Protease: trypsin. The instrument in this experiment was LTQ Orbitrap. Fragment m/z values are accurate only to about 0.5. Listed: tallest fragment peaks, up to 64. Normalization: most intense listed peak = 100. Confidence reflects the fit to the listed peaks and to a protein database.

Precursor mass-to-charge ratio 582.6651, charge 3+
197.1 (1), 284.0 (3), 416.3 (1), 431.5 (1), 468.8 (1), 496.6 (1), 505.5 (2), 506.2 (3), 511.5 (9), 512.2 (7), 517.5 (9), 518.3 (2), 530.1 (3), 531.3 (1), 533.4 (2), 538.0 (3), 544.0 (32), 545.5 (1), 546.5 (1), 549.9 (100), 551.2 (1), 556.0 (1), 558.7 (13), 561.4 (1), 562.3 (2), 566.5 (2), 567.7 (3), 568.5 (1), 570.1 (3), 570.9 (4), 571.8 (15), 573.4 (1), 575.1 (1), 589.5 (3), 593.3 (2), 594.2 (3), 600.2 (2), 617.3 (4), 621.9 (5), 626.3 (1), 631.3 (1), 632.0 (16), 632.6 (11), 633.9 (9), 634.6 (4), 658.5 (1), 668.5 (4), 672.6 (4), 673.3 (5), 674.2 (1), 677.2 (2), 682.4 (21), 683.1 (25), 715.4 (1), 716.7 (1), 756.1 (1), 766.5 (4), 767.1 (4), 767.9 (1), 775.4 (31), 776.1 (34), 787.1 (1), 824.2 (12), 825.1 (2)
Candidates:
- VPWTFGGGTK[Carbamidomethyl]LEIKR | 55%
- VPWTFGGGTKLE[Carbamidomethyl]IKR | 15%
These differ only in where the modification sits.
Precursor neutral mass: 1744.973 Da
Peak assignments (first sequence): 511.5 (y(13)-18(3+)); 517.5 (y(13)(3+)); 530.1 (y(9)(2+)); 549.9 (y(14)(3+)); 558.7 (y(10)(2+)); 632.0 (y(11)(2+)); 682.4 (y(12)(2+)); 766.5 (y(13)-18(2+)); 775.4 (y(13)(2+)); 824.2 (y(14)(2+))